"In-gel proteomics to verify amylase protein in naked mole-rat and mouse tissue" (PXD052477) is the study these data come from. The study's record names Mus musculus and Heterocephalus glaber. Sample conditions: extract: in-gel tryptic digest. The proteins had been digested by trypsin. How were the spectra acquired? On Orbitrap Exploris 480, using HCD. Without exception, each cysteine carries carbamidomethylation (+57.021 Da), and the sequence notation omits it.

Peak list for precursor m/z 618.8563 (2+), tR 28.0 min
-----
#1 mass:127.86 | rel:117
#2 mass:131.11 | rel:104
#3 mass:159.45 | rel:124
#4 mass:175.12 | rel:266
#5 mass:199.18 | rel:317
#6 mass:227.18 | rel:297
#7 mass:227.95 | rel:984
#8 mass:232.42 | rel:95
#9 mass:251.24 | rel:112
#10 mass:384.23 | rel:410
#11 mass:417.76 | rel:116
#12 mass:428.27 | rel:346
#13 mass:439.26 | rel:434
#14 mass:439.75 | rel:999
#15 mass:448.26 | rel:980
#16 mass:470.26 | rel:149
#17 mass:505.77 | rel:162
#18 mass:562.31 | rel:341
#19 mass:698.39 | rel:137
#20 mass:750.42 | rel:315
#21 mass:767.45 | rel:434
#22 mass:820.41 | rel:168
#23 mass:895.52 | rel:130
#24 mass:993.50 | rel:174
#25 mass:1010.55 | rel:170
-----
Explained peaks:
175.12	y1 +R
428.27	y3 +PR
767.45	y6 +PLE
384.23	y6^2
895.52	y7 +Q
448.26	y7^2
1010.55	y8 +D
505.77	y8^2
562.31	y9^2 +L
227.18	b2 +IL
470.26	b4 +DQ
750.42	y6-NH3
439.26	y7-H2O^2
439.75	y7-NH3^2
993.50	y8-NH3
199.18	a2
Match: ILDQPLEPRR
Match confidence: 0.99
Could also be: none
Measured neutral mass: 1235.698 Da